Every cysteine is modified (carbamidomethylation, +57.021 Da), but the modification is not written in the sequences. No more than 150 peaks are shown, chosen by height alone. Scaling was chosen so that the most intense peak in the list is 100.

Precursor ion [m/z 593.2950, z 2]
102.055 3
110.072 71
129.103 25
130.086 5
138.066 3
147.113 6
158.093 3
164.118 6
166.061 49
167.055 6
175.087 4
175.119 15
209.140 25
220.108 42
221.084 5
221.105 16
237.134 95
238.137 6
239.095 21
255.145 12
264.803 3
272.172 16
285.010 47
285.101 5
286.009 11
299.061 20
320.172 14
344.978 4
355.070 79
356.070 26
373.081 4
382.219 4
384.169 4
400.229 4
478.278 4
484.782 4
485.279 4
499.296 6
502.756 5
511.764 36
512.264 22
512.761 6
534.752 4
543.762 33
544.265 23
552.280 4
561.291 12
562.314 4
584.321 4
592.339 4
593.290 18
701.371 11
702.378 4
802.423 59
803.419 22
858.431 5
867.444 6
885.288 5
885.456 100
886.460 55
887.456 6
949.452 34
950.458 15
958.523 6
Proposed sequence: VHM[+15.9949]TW[+15.9949]VQPR
Est. probability: 90%
Backbone bonds with an ion: 8 of 8 | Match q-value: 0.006 | Protein match: 26S proteasome non-ATPase regulatory subunit 13 (PSMD13, Q9UNM6)
Assignments:
  110.072 imm. H
  158.093 y1-NH3
  175.119 y1
  209.140 a2
  237.134 b2
  238.137 b2 isotope
  255.145 y2-NH3
  272.172 y2
  285.101 HM[+15.9949] internal
  320.172 b3-CH4SO
  382.219 y3-H2O
  384.169 b3
  400.229 y3
  499.296 y4
  511.764 y8-CH4SO++
  512.264 y8-CH4SO++ isotope
  512.761 y8-CH4SO++ 2nd isotope
  534.752 y8-H2O++
  543.762 y8++
  544.265 y8++ isotope
  561.291 precursor-CH4SO++
  701.371 y5
  702.378 y5 isotope
  802.423 y6
  885.456 y7-CH4SO
  886.460 y7-CH4SO isotope
  887.456 y7-CH4SO 2nd isotope
  949.452 y7
  950.458 y7 isotope

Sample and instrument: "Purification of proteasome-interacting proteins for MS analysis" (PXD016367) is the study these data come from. Source organism: Homo sapiens. Sample conditions: strain: HCT116; material: cells; genotype: PSMD6-EGFP-3xFLAG knock-in (homozygous); treatment: formaldehyde cross-linking 0.2%; extract: anti-FLAG pull-down, FLAG peptide elution. Digestion protease: trypsin. How were the spectra acquired? On Q Exactive, using HCD.